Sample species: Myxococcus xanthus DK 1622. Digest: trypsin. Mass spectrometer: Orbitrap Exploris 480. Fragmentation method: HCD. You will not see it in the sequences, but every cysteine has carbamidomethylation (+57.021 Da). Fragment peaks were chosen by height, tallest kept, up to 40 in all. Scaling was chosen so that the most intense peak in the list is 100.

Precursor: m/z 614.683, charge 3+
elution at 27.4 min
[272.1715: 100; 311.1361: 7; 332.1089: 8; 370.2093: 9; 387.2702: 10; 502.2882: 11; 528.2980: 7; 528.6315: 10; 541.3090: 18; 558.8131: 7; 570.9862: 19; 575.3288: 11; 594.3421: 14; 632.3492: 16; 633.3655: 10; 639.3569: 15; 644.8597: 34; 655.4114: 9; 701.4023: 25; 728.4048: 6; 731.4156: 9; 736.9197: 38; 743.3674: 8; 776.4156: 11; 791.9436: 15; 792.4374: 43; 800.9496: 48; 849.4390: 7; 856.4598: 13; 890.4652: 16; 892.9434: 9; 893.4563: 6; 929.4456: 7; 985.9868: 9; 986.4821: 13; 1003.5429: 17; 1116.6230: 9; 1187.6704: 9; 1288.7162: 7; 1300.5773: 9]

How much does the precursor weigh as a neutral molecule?
Result 1841.027 Da; calc: (m/z − 1.00728) × 3.

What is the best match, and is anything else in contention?
LQQALTALLNHHDVLR, secure, 99%

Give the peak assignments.
387.2702 (y3); 639.3569 (y5); 776.4156 (y6); 890.4652 (y7); 1003.5429 (y8); 1116.6230 (y9); 558.8131 (y9²⁺); 1187.6704 (y10); 594.3421 (y10²⁺); 1288.7162 (y11); 644.8597 (y11²⁺); 701.4023 (y12²⁺); 736.9197 (y13²⁺); 800.9496 (y14²⁺); 370.2093 (b3); 728.4048 (y13-NH3²⁺); 791.9436 (y14-H2O²⁺); 792.4374 (y14-NH3²⁺); 856.4598 (y15-NH3²⁺)

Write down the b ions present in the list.
b3.